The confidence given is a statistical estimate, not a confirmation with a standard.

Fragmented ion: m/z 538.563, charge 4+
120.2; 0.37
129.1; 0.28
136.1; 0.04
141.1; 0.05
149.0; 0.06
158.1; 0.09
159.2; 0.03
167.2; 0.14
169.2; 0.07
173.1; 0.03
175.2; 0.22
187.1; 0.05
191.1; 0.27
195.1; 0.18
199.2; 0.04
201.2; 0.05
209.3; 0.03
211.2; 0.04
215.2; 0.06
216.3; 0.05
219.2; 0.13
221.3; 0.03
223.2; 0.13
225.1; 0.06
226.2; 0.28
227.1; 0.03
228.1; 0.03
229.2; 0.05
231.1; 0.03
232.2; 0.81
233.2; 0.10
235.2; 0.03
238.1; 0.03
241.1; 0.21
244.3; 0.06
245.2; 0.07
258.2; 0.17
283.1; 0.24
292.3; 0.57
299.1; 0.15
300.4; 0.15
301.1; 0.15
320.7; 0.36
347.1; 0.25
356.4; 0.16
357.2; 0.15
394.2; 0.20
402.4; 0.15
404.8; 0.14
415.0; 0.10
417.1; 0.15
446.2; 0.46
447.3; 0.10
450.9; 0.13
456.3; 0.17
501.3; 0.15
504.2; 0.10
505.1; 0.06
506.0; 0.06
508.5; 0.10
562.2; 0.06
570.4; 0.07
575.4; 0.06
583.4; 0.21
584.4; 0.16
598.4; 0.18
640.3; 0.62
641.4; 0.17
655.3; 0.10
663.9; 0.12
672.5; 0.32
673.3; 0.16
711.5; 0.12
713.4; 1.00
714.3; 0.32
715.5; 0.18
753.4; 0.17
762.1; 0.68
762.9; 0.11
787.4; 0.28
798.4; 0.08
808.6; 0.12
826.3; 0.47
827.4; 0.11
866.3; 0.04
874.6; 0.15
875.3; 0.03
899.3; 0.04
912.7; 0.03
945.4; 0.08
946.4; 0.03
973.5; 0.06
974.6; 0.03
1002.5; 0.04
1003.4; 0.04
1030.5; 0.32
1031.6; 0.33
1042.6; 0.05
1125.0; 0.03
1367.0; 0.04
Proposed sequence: AFANPKPVQRPHPPIVIGGR
Posterior probability: 0.98
Mods: none | Chemical formula: C99H159N31O23 | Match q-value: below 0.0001 | Order taken from the database: A1-F2, A3-N4, P5-K6, V8-R10, P14-V16, I17-G18
Peak labels:
175.2  y1 +R
232.2  y2 +G
402.4  y4 +IG
711.5  y7 +PIV
356.4  y7²⁺
808.6  y8 +P
945.4  y9 +H
1042.6  y10 +P
713.4  y13²⁺ +VQR
762.1  y14²⁺ +P
508.5  y14³⁺
874.6  y16²⁺ +PK
219.2  b2 +AF
672.5  b12²⁺
158.1  y1-NH3
215.2  y2-NH3
191.1  a2
501.3  y5 or b5
826.3  y15²⁺ or b15²⁺
120.2  Imm-F
946.4  y9 M+1

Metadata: The analysed material came from Mycolicibacterium smegmatis. Conditions of this sample: material: whole cells; medium: Middlebrook 7H9; time: mid-exponential phase (OD600 0.8); genotype: wild type. Cleaved with trypsin. The instrument was Orbitrap Fusion. Fragment masses are of low resolution, good to about 0.5 m/z.